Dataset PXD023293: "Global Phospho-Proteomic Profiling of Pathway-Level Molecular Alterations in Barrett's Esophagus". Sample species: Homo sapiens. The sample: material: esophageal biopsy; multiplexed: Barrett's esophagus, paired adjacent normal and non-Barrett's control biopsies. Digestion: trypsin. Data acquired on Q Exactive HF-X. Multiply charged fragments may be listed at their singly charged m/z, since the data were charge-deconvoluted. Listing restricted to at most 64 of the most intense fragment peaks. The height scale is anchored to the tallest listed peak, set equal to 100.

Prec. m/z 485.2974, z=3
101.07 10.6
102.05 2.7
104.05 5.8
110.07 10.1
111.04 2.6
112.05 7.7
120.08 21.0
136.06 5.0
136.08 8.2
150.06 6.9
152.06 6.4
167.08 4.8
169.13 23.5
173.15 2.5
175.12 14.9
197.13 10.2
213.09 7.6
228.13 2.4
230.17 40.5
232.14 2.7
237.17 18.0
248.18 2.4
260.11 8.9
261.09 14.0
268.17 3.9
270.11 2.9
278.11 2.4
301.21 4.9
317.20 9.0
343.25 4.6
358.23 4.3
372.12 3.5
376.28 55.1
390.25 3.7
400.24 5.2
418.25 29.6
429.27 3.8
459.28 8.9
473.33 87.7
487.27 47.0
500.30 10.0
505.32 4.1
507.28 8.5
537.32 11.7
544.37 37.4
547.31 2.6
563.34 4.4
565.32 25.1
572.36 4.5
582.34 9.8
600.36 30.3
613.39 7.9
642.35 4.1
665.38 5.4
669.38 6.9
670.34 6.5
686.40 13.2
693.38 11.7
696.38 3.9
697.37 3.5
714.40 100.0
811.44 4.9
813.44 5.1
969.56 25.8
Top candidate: [TMT6plex]-AGELNPVAPK[TMT6plex] (confidence 0.99)
Chemical formula: C60[13C]8H114N14[15N]2O18
Explained intensity: 59%
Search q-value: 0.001
Organism: Homo sapiens
Precursor neutral mass: 1452.870 Da
Peptide ends: one end was not made by the enzyme
Assigned peaks: y1 (376.28); y2 (473.33); y2^2 (237.17); y3 (544.37); b1 (301.21); b2 (358.23); b3 (487.27); b4 (600.36); b5 (714.40); b4-H2O (582.34); b5-H2O (696.38); b5-NH3 (697.37); a3 (459.28); a4 (572.36); a5 (686.40); internal PV-CO (169.13); internal PV (197.13); internal LN (228.13); internal PVA (268.17); immonium E (102.05); intact tag (230.17)